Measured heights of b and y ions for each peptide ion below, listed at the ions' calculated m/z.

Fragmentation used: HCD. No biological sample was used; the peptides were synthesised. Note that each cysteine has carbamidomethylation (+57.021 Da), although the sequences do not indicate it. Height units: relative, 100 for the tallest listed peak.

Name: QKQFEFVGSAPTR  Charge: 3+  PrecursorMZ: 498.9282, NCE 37
175.119	18	y(1)
187.113	5	y(3) 2+
257.161	3	b(2)
276.167	3	y(2)
373.219	26	y(3)
385.219	3	b(3)
444.257	11	y(4)
531.289	17	y(5)
532.288	5	b(4)
588.310	100	y(6)
661.330	4	b(5)
687.378	16	y(7)
808.399	3	b(6)
834.447	6	y(8)

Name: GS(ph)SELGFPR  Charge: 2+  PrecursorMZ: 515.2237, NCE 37
175.119	9	y(1)
272.172	23	y(2)
419.240	10	y(3)
476.262	100	y(4)
589.346	66	y(5)
718.388	25	y(6)
805.420	4	y(7)

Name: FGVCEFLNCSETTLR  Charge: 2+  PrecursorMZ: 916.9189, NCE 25
175.119	13	y(1)
205.097	14	b(2)
288.203	7	y(2)
304.166	11	b(3)
389.251	14	y(3)
464.196	11	b(4)
490.298	16	y(4)
593.239	19	b(5)
619.341	12	y(5)
706.373	26	y(6)
740.307	16	b(6)
765.340	35	y(12) 2+
814.874	8	y(13) 2+
843.385	2	y(14) 2+
853.391	21	b(7)
866.404	38	y(7)
967.434	6	b(8)
980.447	100	y(8)
1093.531	67	y(9)
1127.465	3	b(9)
1240.599	66	y(10)
1343.539	3	b(11)
1369.642	40	y(11)
1529.672	25	y(12)